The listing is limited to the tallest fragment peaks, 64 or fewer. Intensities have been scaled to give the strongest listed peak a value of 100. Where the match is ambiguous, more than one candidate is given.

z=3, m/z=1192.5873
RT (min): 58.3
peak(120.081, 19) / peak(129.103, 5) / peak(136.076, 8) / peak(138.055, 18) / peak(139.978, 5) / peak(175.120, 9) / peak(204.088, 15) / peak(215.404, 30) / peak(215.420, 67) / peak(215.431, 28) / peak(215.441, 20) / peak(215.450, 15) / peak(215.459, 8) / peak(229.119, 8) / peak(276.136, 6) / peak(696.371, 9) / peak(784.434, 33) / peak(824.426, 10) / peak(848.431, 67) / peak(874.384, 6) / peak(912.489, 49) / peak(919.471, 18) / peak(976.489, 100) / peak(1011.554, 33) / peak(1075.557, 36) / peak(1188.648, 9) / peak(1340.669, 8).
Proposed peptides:
1) KLGSYFGASVC[+57.0215]AVDLNADGFSDLLVGAPM[+15.9949]QSTIR 90%
Modifications: carbamidomethylation on C11 and oxidation on M29 | Mass error: -1.0 ppm | Matched intensity: 66% | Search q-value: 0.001 | Source protein: Integrin alpha-4 (ITGA4, P13612) | Location: 301-334 | Organism: Homo sapiens | Stretches of unproven order: K1-F6, G7-A8, S9-V13, D14-L23, P28-I33
Marked peaks: 175.120: y1, 848.431: y7, 919.471: y8, 976.489: y9, 1075.557: y10, 1188.648: y11, 696.371: b6, 824.426: b8, 1340.669: b13, 784.434: y7-CH4SO, 912.489: y9-CH4SO, 1011.554: y10-CH4SO, 229.119: internal DL, 276.136: internal FGA, 120.081: Imm-F, 136.076: Imm-Y

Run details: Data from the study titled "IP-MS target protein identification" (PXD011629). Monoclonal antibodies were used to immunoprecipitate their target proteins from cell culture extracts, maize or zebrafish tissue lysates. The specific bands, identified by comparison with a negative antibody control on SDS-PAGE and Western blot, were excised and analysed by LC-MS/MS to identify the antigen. Recorded for this sample: material: SDS-PAGE gel band of immunoprecipitate; treatment: immunoprecipitation with monoclonal antibody; extract: antibody pull-down, in-gel digest. Cleavage enzyme: trypsin. Precursors were fragmented using HCD.